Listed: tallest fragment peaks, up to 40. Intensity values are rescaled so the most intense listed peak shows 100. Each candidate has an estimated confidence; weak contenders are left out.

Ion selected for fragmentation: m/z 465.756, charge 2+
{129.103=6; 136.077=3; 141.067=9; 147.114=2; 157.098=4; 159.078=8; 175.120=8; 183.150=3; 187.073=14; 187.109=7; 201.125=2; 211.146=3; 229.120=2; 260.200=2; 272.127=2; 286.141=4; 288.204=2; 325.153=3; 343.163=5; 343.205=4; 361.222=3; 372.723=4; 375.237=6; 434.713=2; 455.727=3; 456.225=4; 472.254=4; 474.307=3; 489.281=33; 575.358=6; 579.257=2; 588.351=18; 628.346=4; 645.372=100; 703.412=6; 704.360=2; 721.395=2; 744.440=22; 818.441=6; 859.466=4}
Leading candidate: ADVGVNSLR
Confidence: 0.99
Monoisotopic mass: 929.4930 Da | Matched intensity: 77% | Backbone bonds with an ion: 8 of 8 | Source protein: Protocadherin gamma-A5 (PCDHGA5, Q9Y5G8) | Observed mass: 929.497 Da
Explained peaks:
175.12: y_1
288.20: y_2
375.24: y_3
489.28: y_4
588.35: y_5
645.37: y_6
744.44: y_7
372.72: y_7^2
859.47: y_8
187.07: b_2
286.14: b_3
343.16: b_4
472.25: y_4-NH3
628.35: y_6-NH3
325.15: b_4-H2O
159.08: a_2
129.10: VG-CO internal
157.10: VG internal
201.13: SL internal
272.13: DVG internal

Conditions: The origin of the sample is Homo sapiens. Fragmentation method: HCD.